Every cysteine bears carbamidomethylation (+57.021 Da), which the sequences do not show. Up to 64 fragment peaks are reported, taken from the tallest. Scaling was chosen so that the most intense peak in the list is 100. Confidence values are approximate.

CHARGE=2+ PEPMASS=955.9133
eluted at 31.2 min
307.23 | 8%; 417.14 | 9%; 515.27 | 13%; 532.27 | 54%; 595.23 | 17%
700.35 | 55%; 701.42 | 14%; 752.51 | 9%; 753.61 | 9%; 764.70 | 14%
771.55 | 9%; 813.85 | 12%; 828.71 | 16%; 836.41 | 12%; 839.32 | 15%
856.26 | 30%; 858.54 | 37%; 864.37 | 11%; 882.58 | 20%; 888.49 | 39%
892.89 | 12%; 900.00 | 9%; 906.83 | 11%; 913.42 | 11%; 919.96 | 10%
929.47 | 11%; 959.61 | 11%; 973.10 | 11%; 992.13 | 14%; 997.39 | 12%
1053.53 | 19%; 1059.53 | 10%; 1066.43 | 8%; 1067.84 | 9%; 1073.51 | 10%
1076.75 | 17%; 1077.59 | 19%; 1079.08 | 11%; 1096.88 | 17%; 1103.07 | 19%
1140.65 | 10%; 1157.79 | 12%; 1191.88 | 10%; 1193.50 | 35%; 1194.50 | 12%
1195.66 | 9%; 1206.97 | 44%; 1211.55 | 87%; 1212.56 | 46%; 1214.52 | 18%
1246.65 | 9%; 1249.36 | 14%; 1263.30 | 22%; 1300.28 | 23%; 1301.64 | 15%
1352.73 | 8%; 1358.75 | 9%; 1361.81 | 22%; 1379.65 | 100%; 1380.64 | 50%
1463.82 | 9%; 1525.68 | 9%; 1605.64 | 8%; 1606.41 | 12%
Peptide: LSCSYSHW[+31.9898]SAPAPQCK
Match confidence: probable, 90%
Molecular formula: C81H119N23O27S2
Calculated mass: 1909.8087 Da
Error: +1.7 ppm
Share of listed intensity explained: 50%
Bonds covered: 8 of 15
Protein match: C4b-binding protein alpha chain (C4BPA, P04003)
Position in protein: 466-481
Taxon: Homo sapiens
Precursor neutral mass: 1909.812 Da
Order taken from the database: L1-S2, C3-S4, Y5-H7, P11-A12, P13-Q14, C15-K16
Fragment annotation: {"307.23": "y2", "417.14": "y3-H2O", "515.27": "y4-NH3", "532.27": "y4", "700.35": "y6", "701.42": "y6 isotope", "771.55": "y7", "856.26": "y14++", "858.54": "y8", "1053.53": "b8", "1059.53": "y9-NH3", "1076.75": "y9", "1140.65": "b9", "1193.50": "b10-H2O", "1194.50": "b10-H2O isotope", "1211.55": "b10", "1212.56": "b10 isotope", "1379.65": "b12", "1380.64": "b12 isotope", "1463.82": "y12"}

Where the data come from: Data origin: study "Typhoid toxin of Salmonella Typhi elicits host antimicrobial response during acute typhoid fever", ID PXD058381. Sampled organism(s): Homo sapiens. Plasma proteomics of human participants challenged with wild-type toxigenic or toxin-negative Salmonella Typhi, compared with uninfected baseline samples. The study asks which host proteins are released in response to typhoid toxin during bacteraemia. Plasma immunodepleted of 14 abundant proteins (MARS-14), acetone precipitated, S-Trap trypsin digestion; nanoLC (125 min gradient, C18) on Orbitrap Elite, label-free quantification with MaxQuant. Experimental condition: material: blood plasma, immunodepleted of 14 abundant proteins. The sample was digested using trypsin. Spectra were acquired by CID fragmentation; the instrument was LTQ Orbitrap Elite. Fragment masses are of low resolution, good to about 0.5 m/z.